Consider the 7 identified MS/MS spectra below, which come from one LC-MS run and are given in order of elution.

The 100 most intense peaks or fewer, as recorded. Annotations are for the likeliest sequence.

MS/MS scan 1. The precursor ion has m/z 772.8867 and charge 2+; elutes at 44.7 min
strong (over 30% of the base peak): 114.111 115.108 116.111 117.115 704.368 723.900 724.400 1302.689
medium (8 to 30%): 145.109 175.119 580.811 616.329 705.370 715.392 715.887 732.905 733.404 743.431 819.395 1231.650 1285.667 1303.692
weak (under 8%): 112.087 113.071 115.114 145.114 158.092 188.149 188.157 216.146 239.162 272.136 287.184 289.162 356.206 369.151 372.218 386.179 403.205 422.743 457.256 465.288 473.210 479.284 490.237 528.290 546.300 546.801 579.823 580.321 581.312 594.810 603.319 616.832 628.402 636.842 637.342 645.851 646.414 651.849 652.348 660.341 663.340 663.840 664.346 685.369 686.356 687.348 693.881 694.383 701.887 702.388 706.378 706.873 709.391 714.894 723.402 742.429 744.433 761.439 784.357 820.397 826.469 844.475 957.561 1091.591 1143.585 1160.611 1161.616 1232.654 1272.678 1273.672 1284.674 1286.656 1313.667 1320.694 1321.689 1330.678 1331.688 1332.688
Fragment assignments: 112.087 immonium R-NH3, 114.111 reporter, 115.108 reporter, 115.114 reporter, 116.111 reporter, 117.115 reporter, 145.109 intact tag, 158.092 y1-NH3, 175.119 y1, 188.149 a1, 216.146 b1, 272.136 y2-NH3, 287.184 b2, 289.162 y2, 356.206 b3-H3PO4, 372.218 b5-H3PO4²⁺, 386.179 y3-NH3, 403.205 y3, 422.743 b6-H3PO4²⁺, 473.210 y4-NH3, 479.284 b7-H3PO4²⁺, 490.237 y4, 546.300 y8²⁺, 546.801 y8²⁺ M+1, 579.823 b9-H3PO4²⁺, 580.321 b9-H3PO4²⁺ M+1, 580.811 y9-H3PO4²⁺, 581.312 y9-H3PO4²⁺ M+1, 603.319 y5, 616.329 y10-H3PO4²⁺, 616.832 y10-H3PO4²⁺ M+1, 628.402 b4-H3PO4, 636.842 b10-H3PO4²⁺, 637.342 b10-H3PO4²⁺ M+1, 686.356 y6-H2O, 687.348 y6-NH3, 704.368 y6, 705.370 y6 M+1, 706.378 y6 M+2, 723.900 prec-H3PO4²⁺, 724.400 prec-H3PO4²⁺ M+1, 743.431 b5-H3PO4, 744.433 b5-H3PO4 M+1, 819.395 y7, 820.397 y7 M+1, 844.475 b6-H3PO4, 957.561 b7-H3PO4, 1091.591 y8, 1160.611 y9-H3PO4, 1161.616 y9-H3PO4 M+1, 1231.650 y10-H3PO4, 1232.654 y10-H3PO4 M+1, 1272.678 b10-H3PO4, 1273.672 b10-H3PO4 M+1
Proposed sequence: (+144.10)-AAS(+79.97)K(+144.10)DTISNNR
Certainty: 0.99
Formula: C54[13C]6H106N19[15N]2O24P | Monoisotopic mass: 1543.7599 Da | Intensity explained: 75% | Cleavages seen: 10 of 10 | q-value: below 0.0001 | Source protein: E3 ubiquitin-protein ligase TRIP12 (Trip12, G5E870) | Organism: Mus musculus

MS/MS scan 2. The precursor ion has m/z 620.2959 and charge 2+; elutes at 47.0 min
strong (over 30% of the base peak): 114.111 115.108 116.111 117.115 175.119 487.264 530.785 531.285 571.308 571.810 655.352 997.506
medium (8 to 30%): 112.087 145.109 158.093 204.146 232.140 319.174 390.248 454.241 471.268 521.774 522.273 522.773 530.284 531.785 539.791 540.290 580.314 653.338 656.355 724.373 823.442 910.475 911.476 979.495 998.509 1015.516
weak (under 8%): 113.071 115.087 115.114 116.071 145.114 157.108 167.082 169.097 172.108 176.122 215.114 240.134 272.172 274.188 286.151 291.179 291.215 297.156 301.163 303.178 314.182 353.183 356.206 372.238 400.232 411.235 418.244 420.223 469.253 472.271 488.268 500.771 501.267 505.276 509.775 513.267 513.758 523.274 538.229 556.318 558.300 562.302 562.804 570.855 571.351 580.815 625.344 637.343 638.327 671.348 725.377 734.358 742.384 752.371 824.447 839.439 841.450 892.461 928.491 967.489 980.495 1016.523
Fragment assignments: 112.087 immonium R-NH3, 114.111 reporter, 115.108 reporter, 115.114 reporter, 116.111 reporter, 117.115 reporter, 145.109 intact tag, 157.108 y1-H2O, 158.093 y1-NH3, 169.097 internal-PA, 175.119 y1, 176.122 y1 M+1, 204.146 a1, 215.114 y2-NH3, 232.140 b1, 240.134 internal-PAA, 286.151 y3-NH3, 291.179 a2, 297.156 internal-PAAG, 301.163 b2-H2O, 303.178 y3, 319.174 b2, 353.183 internal-PSPA, 356.206 y4-H2O, 390.248 a3, 400.232 b3-H2O, 418.244 b3, 454.241 y5-NH3, 471.268 y5, 472.271 y5 M+1, 487.264 b4-H3PO4, 488.268 b4-H3PO4 M+1, 558.300 y6, 571.308 prec-H3PO4²⁺, 571.810 prec-H3PO4²⁺ M+1, 637.343 y7-H2O, 638.327 y7-NH3, 655.352 y7, 656.355 y7 M+1, 671.348 b6-H3PO4, 724.373 y8-H3PO4, 725.377 y8-H3PO4 M+1, 823.442 y9-H3PO4, 824.447 y9-H3PO4 M+1, 839.439 b8-H3PO4, 910.475 b9-H3PO4, 911.476 b9-H3PO4 M+1, 967.489 b10-H3PO4
Proposed sequence: (+144.10)-SSVS(+79.97)PSPAAGR
Certainty: 0.99
Formula: C45[13C]3H83N15[15N]O20P | Monoisotopic mass: 1238.5778 Da | Intensity explained: 65% | Cleavages seen: 8 of 10 | Source protein: Nuclear pore complex protein Nup214 (Nup214, Q80U93) | Organism: Mus musculus

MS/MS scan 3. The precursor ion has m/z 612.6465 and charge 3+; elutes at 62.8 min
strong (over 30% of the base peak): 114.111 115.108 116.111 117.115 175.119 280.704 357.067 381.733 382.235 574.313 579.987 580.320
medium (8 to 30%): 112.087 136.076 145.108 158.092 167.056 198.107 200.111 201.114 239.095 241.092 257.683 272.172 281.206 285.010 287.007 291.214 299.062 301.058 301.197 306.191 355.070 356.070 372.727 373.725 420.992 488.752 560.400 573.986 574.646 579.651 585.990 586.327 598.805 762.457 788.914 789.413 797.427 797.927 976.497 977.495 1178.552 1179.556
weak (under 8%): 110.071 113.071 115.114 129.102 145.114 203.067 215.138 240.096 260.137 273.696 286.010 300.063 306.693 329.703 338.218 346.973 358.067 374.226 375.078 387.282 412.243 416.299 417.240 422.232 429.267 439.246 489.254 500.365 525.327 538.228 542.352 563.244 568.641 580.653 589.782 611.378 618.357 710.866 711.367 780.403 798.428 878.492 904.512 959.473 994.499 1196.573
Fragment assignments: 112.087 immonium R-NH3, 114.111 reporter, 115.108 reporter, 115.114 reporter, 116.111 reporter, 117.115 reporter, 136.076 immonium Y, 145.108 intact tag, 158.092 y1-NH3, 175.119 y1, 203.067 internal-SD, 215.138 b2²⁺, 280.704 y3²⁺, 281.206 y3²⁺ M+1, 306.191 b4-H3PO4²⁺, 306.693 b4-H3PO4²⁺ M+1, 329.703 y4-NH3²⁺, 338.218 y4²⁺, 372.727 y5-H2O²⁺, 381.733 y5²⁺, 382.235 y5²⁺ M+1, 412.243 b2-NH3, 429.267 b2, 439.246 y6²⁺, 488.752 b7-H3PO4²⁺, 489.254 b7-H3PO4²⁺ M+1, 525.327 b3-NH3, 542.352 b3, 560.400 y3, 579.987 prec-H3PO4³⁺, 580.320 prec-H3PO4³⁺ M+1, 580.653 prec-H3PO4³⁺ M+2, 589.782 b9-H3PO4²⁺, 598.805 y9-H3PO4²⁺, 762.457 y5, 976.497 b7-H3PO4, 977.495 b7-H3PO4 M+1, 1178.552 b9-H3PO4, 1179.556 b9-H3PO4 M+1
Proposed sequence: (+144.10)-RQLS(+79.97)YSDSDLK(+144.10)R
Certainty: 0.99
Formula: C69[13C]6H127N22[15N]2O27P | Monoisotopic mass: 1834.9182 Da | Intensity explained: 63% | Cleavages seen: 7 of 11 | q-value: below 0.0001 | Source protein: Protein tyrosine phosphatase domain-containing protein 1 (Ptpdc1, Q6NZK8) | Organism: Mus musculus

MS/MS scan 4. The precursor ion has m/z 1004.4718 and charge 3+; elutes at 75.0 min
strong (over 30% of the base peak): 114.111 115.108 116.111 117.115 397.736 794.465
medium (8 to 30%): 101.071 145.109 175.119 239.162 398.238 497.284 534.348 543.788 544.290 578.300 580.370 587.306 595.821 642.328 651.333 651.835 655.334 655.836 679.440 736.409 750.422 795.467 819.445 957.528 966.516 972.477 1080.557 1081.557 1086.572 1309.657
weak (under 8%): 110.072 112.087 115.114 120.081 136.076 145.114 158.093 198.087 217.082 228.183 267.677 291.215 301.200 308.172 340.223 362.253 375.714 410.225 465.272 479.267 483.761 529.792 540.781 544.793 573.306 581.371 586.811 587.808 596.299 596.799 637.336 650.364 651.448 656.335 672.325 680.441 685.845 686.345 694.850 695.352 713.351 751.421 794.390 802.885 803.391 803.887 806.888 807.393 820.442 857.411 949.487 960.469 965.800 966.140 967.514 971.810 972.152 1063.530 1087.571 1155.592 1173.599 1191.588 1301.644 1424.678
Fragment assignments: 101.071 immonium Q, 112.087 immonium R-NH3, 114.111 reporter, 115.108 reporter, 115.114 reporter, 116.111 reporter, 117.115 reporter, 120.081 immonium F, 136.076 immonium Y, 145.109 intact tag, 158.093 y1-NH3, 175.119 y1, 217.082 internal-ES, 267.677 y3²⁺, 308.172 b1, 340.223 b3²⁺, 375.714 y5²⁺, 397.736 b4²⁺, 398.238 b4²⁺ M+1, 410.225 y6-H3PO4²⁺, 479.267 b5²⁺, 483.761 y7-H3PO4²⁺, 534.348 y3, 540.781 y8-H3PO4²⁺, 543.788 b6²⁺, 544.290 b6²⁺ M+1, 544.793 b6²⁺ M+2, 578.300 b7-H2O²⁺, 580.370 b2, 581.371 b2 M+1, 587.306 b7²⁺, 587.808 b7²⁺ M+1, 642.328 b8-H2O²⁺, 650.364 internal-K(+144.10)VDY, 651.333 b8²⁺, 651.448 a3, 651.835 b8²⁺ M+1, 655.334 y10-H3PO4²⁺, 655.836 y10-H3PO4²⁺ M+1, 656.335 y10-H3PO4²⁺ M+2, 679.440 b3, 680.441 b3 M+1, 685.845 b9-H2O²⁺, 694.850 b9²⁺, 695.352 b9²⁺ M+1, 750.422 y5, 751.421 y5 M+1, 794.465 b4, 795.467 b4 M+1, 802.885 b11²⁺, 803.391 b11²⁺ M+1, 803.887 b11²⁺ M+2, 806.888 y13-H3PO4²⁺, 807.393 y13-H3PO4²⁺ M+1, 819.445 y6-H3PO4, 820.442 y6-H3PO4 M+1, 957.528 b5, 966.516 y7-H3PO4, 967.514 y7-H3PO4 M+1, 971.810 prec-H3PO4³⁺, 972.152 prec-H3PO4³⁺ M+1, 1080.557 y8-H3PO4, 1081.557 y8-H3PO4 M+1, 1086.572 b6, 1087.571 b6 M+1, 1155.592 b7-H2O, 1173.599 b7, 1309.657 y10-H3PO4, 1424.678 y11-H3PO4
Proposed sequence: (+144.10)-YK(+144.10)VDYESQSTDTQNFS(+79.97)SESK(+144.10)R
Certainty: 0.95
Formula: C117[13C]9H196N32[15N]3O48P | Monoisotopic mass: 3010.3923 Da | Intensity explained: 84% | Cleavages seen: 13 of 20 | Source protein: Insulin-like growth factor-binding protein 3 (Igfbp3, P47878) | Organism: Mus musculus

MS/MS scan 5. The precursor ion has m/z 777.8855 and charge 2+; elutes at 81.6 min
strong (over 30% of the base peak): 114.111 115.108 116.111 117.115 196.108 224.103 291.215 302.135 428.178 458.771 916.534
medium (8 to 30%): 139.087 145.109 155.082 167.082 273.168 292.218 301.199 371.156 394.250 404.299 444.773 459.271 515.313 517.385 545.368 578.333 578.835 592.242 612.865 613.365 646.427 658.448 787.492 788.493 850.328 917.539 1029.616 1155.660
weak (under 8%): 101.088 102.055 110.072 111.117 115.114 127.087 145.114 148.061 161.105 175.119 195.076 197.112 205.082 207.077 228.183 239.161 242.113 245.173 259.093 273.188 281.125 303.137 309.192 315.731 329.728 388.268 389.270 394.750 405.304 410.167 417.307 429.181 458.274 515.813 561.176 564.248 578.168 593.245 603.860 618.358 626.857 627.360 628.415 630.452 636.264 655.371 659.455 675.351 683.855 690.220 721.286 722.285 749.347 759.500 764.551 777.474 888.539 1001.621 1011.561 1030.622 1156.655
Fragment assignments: 102.055 immonium E, 114.111 reporter, 115.108 reporter, 115.114 reporter, 116.111 reporter, 117.115 reporter, 145.109 intact tag, 148.061 y1, 205.082 y2, 302.135 y3, 303.137 y3 M+1, 371.156 y4-H3PO4, 417.307 b1, 428.178 y5-H3PO4, 429.181 y5-H3PO4 M+1, 458.771 b5²⁺, 459.271 b5²⁺ M+1, 515.313 b6²⁺, 515.813 b6²⁺ M+1, 545.368 b2, 578.333 b8-H3PO4²⁺, 578.835 b8-H3PO4²⁺ M+1, 626.857 b9-H3PO4²⁺, 627.360 b9-H3PO4²⁺ M+1, 630.452 a3, 655.371 b10-H3PO4²⁺, 658.448 b3, 659.455 b3 M+1, 759.500 a4, 787.492 b4, 788.493 b4 M+1, 888.539 a5, 916.534 b5, 917.539 b5 M+1, 1001.621 a6, 1029.616 b6, 1030.622 b6 M+1, 1155.660 b8-H3PO4, 1156.655 b8-H3PO4 M+1
Proposed sequence: (+144.10)-K(+144.10)QLEELGS(+79.97)PGE
Certainty: 0.99
Formula: C58[13C]6H108N15[15N]2O25P | Monoisotopic mass: 1553.7582 Da | Intensity explained: 60% | Cleavages seen: 9 of 10 | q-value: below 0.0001 | Source protein: Centrosomal protein of 83 kDa (Cep83, Q9D5R3) | Organism: Mus musculus

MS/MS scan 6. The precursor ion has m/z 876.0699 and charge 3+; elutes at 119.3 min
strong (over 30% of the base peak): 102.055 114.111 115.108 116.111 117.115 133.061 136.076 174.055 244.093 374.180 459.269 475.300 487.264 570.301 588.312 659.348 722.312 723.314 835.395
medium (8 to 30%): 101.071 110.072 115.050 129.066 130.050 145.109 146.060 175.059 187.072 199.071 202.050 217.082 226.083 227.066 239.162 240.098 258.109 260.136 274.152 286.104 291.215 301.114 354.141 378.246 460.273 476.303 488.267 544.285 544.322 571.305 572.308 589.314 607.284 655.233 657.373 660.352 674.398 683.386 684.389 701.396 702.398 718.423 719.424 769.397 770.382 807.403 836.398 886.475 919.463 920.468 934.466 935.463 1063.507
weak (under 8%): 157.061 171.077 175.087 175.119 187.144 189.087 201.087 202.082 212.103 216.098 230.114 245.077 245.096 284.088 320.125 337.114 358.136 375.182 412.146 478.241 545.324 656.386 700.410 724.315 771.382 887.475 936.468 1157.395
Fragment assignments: 101.071 immonium Q, 102.055 immonium E, 114.111 reporter, 115.108 reporter, 116.111 reporter, 117.115 reporter, 136.076 immonium Y, 145.109 intact tag, 274.152 b1, 291.215 y1, 378.246 y2, 475.300 y3, 476.303 y3 M+1, 478.241 b3, 544.322 y4-H3PO4, 545.324 y4-H3PO4 M+1, 607.284 b4, 659.348 y5-H3PO4, 660.352 y5-H3PO4 M+1, 722.312 b5, 723.314 b5 M+1, 724.315 b5 M+2, 807.403 a6, 835.395 b6, 836.398 b6 M+1, 886.475 y7-H3PO4, 887.475 y7-H3PO4 M+1, 934.466 b7, 935.463 b7 M+1, 936.468 b7 M+2, 1063.507 b8
Proposed sequence: (+144.10)-EFGEDLVEQNSSYVQDS(+79.97)PSK(+144.10)
Certainty: 0.99
Formula: C104[13C]6H169N26[15N]2O44P | Monoisotopic mass: 2625.1727 Da | Intensity explained: 46% | Cleavages seen: 10 of 19 | Source protein: mRNA cap guanine-N(7) methyltransferase (Rnmt, Q9D0L8) | Organism: Mus musculus

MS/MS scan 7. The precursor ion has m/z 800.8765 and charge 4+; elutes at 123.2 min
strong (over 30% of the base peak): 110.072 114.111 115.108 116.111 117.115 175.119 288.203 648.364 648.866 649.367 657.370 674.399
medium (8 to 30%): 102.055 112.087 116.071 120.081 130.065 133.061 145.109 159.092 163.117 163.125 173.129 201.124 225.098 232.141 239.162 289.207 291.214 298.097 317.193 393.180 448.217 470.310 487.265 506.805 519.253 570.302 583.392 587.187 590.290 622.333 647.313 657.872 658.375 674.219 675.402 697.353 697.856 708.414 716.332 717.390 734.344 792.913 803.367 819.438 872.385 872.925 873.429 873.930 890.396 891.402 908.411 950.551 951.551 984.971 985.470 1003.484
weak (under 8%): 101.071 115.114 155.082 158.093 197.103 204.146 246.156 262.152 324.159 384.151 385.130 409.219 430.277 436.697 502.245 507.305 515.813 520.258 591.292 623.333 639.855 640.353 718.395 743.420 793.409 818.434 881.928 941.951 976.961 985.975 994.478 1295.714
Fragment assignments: 102.055 immonium E, 110.072 immonium H, 112.087 immonium R-NH3, 114.111 reporter, 115.108 reporter, 115.114 reporter, 116.111 reporter, 117.115 reporter, 120.081 immonium F, 145.109 intact tag, 158.093 y1-NH3, 173.129 internal-SL-CO, 175.119 y1, 197.103 internal-SH-CO, 201.124 internal-SL, 204.146 a1, 225.098 internal-SH, 232.141 b1, 246.156 y2, 298.097 internal-HC(+57.02), 317.193 y3, 385.130 internal-SHC(+57.02), 430.277 y4, 448.217 b3, 506.805 y9-H3PO4²⁺, 507.305 y9-H3PO4²⁺ M+1, 519.253 b4, 520.258 b4 M+1, 590.290 b5, 591.292 b5 M+1, 647.313 b6, 648.364 y12-H3PO4²⁺, 648.866 y12-H3PO4²⁺ M+1, 649.367 y12-H3PO4²⁺ M+2, 657.370 y6-NH3, 658.375 y6-NH3 M+1, 674.399 y6, 675.402 y6 M+1, 697.353 y12²⁺, 697.856 y12²⁺ M+1, 716.332 b7-H2O, 734.344 b7, 743.420 y7-H3PO4, 792.913 y15-H3PO4²⁺, 793.409 y15-H3PO4²⁺ M+1, 803.367 b15²⁺, 872.925 y16-H3PO4²⁺, 873.429 y16-H3PO4²⁺ M+1, 873.930 y16-H3PO4²⁺ M+2, 890.396 b9-H2O, 891.402 b9-H2O M+1, 908.411 b9, 984.971 y18-H3PO4²⁺, 985.470 y18-H3PO4²⁺ M+1, 985.975 y18-H3PO4²⁺ M+2, 1003.484 b10-H2O, 1295.714 y12-H3PO4
Proposed sequence: (+144.10)-SSEAAGSSSLISHC(+57.02)SSDPADRLS(+79.97)PFLAAR
Certainty: 0.99
Formula: C127[13C]3H211N39[15N]O50PS | Monoisotopic mass: 3199.4727 Da | Intensity explained: 73% | Cleavages seen: 14 of 28 | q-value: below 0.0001 | Source protein: TBC1 domain family member 24 (Tbc1d24, Q3UUG6) | Organism: Mus musculus

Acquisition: Origin (species): Mus musculus. Recorded for this sample: material: primary astrocytes; extract: singly phosphorylated peptides; fraction: 2. The proteins were cleaved with trypsin. The peptides were measured on Q Exactive.